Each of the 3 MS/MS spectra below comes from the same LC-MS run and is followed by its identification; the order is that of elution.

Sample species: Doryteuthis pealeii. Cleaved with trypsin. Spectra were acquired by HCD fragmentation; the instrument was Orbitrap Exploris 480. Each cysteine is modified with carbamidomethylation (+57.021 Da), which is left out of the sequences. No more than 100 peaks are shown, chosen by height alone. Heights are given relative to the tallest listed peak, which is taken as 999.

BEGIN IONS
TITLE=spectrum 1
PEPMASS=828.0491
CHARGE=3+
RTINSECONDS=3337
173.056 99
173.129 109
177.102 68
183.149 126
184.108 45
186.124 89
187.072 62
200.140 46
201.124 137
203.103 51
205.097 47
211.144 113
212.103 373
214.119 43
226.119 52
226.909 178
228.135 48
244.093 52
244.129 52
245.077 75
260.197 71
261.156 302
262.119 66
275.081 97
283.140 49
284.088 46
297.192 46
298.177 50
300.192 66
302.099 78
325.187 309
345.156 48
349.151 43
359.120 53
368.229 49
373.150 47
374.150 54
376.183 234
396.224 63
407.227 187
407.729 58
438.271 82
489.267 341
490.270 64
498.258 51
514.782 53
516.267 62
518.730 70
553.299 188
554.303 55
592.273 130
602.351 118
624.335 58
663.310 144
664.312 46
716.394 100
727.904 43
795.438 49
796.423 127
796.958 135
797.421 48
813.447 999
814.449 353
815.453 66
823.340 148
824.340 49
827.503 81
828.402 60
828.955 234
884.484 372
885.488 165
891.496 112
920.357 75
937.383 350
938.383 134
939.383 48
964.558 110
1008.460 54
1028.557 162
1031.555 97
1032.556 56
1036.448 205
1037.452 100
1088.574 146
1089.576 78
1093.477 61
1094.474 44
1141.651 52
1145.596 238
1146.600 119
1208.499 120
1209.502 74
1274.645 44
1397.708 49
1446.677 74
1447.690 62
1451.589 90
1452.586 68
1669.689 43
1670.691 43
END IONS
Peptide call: KYGQDACNVGDEGGFAPNILDNK
Match confidence: almost certain, 99%
Ions assigned: int GD 173.056 | int GF-CO 177.102 | int PN-CO 184.108 | int NV-CO 186.124 | int DA 187.072 | int NI-CO 200.140 | int GF 205.097 | int PN 212.103 | int NV 214.119 | int NI 228.135 | int QD 244.093 | y2-NH3 244.129 | int DE 245.077 | y2 261.156 | int GGF 262.119 | int CN 275.081 | int APN 283.140 | int GDE-H2O 284.088 | int GDE 302.099 | int PNI 325.187 | int YGQ 349.151 | int GDEG 359.120 | int CNV 374.150 | y3 376.183 | int APNI 396.224 | y7++ 407.227 | y7++ 13C 407.729 | int PNIL 438.271 | y4 489.267 | y4 13C 490.270 | b9++ 518.730 | int PNILD 553.299 | int PNILD 13C 554.303 | b5 592.273 | y5 602.351 | b6 663.310 | b6 13C 664.312 | y6 716.394 | y7-H2O 795.438 | y7-NH3 796.423 | y7-NH3 13C 797.421 | y7 813.447 | y7 13C 814.449 | y7 13C2 815.453 | b7 823.340 | b7 13C 824.340 | y8 884.484 | y8 13C 885.488 | b8-NH3 920.357 | b8 937.383 | b8 13C 938.383 | b8 13C2 939.383 | a9 1008.460 | y9 1031.555 | y9 13C 1032.556 | b9 1036.448 | b9 13C 1037.452 | y10 1088.574 | y10 13C 1089.576 | b10 1093.477 | b10 13C 1094.474 | y11 1145.596 | y11 13C 1146.600 | b11 1208.499 | b11 13C 1209.502 | y12 1274.645 | y14 1446.677 | y14 13C 1447.690 | b14 1451.589 | b14 13C 1452.586 | b16 1669.689 | b16 13C 1670.691
Likely interfering peptide: TTIEAIHGLM(ox)SQVIK, 2+, precursor 828.95. Ions: b2 203.103 | y2 260.197 | b5 516.267 | y8 891.496 | y9 1028.557 | b13 1397.708

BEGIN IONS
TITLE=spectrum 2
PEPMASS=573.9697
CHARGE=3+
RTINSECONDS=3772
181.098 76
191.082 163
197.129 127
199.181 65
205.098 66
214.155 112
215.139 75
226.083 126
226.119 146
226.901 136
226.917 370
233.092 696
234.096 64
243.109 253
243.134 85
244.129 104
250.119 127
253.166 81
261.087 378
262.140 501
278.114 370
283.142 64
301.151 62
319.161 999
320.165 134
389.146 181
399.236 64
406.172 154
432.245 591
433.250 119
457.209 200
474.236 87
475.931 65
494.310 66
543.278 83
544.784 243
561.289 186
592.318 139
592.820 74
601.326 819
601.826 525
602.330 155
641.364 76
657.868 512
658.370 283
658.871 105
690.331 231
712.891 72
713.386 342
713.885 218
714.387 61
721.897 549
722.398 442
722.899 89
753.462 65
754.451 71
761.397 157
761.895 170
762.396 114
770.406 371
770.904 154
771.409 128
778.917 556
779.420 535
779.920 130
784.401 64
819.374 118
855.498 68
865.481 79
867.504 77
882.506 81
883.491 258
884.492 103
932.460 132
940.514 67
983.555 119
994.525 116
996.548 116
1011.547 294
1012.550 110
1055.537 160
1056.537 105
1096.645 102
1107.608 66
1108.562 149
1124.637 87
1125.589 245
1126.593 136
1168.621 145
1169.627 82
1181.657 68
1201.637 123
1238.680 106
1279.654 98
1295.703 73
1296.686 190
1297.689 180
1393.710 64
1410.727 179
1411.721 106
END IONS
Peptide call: YNQILRIEEELGDK
Match confidence: almost certain, 99%
Ions assigned: int IE-CO 215.139 | int NQ 243.109 | int IE 243.134 | y2-H2O 244.129 | a2 250.119 | b2-NH3 261.087 | y2 262.140 | b2 278.114 | y3-H2O 301.151 | y3 319.161 | y3 13C 320.165 | b3-NH3 389.146 | int RIE 399.236 | b3 406.172 | y4 432.245 | y4 13C 433.250 | y5-H2O 543.278 | y9++ 544.784 | y5 561.289 | y10-H2O++ 592.318 | y10-H2O++ 13C 592.820 | y10++ 601.326 | y10++ 13C 601.826 | y10++ 13C2 602.330 | y11++ 657.868 | y11++ 13C 658.370 | y11++ 13C2 658.871 | y6 690.331 | y12-H2O++ 712.891 | y12-NH3++ 713.386 | y12-NH3++ 13C 713.885 | y12-NH3++ 13C2 714.387 | y12++ 721.897 | y12++ 13C 722.398 | y12++ 13C2 722.899 | y13-NH3++ 770.406 | y13-NH3++ 13C 770.904 | y13-NH3++ 13C2 771.409 | y13++ 778.917 | y13++ 13C 779.420 | y13++ 13C2 779.920 | y7 819.374 | y8 932.460 | y10 1201.637

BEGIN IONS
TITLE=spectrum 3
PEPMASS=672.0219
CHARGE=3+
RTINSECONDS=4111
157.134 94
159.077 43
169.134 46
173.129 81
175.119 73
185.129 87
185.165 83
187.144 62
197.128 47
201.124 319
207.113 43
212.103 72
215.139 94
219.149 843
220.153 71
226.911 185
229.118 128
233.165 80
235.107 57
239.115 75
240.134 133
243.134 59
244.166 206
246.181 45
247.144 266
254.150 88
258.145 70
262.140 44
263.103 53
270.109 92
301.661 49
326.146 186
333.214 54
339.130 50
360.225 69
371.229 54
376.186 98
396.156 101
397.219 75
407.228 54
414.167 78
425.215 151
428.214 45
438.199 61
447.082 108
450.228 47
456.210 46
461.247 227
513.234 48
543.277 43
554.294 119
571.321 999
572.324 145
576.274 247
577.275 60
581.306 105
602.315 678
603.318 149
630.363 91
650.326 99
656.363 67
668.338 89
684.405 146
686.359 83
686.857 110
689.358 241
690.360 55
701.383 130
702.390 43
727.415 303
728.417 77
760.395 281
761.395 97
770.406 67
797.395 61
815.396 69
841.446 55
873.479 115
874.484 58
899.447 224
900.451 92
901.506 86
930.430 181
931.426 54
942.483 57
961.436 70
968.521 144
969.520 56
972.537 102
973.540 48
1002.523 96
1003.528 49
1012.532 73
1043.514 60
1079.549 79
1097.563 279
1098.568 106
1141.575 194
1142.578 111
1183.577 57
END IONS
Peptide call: KLEGDINELEIALDATNR
Match confidence: almost certain, 98%
Ions assigned: y1 175.119 | b3 371.229 | b8++ 450.228 | y4 461.247 | b5 543.277 | y5 576.274 | y5 13C 577.275 | b6 656.363 | y6 689.358 | y6 13C 690.360 | y7 760.395 | y7 13C 761.395 | b7 770.406 | y8 873.479 | y8 13C 874.484 | b8 899.447 | b8 13C 900.451 | y9 1002.523 | y9 13C 1003.528 | b9 1012.532 | b10 1141.575 | b10 13C 1142.578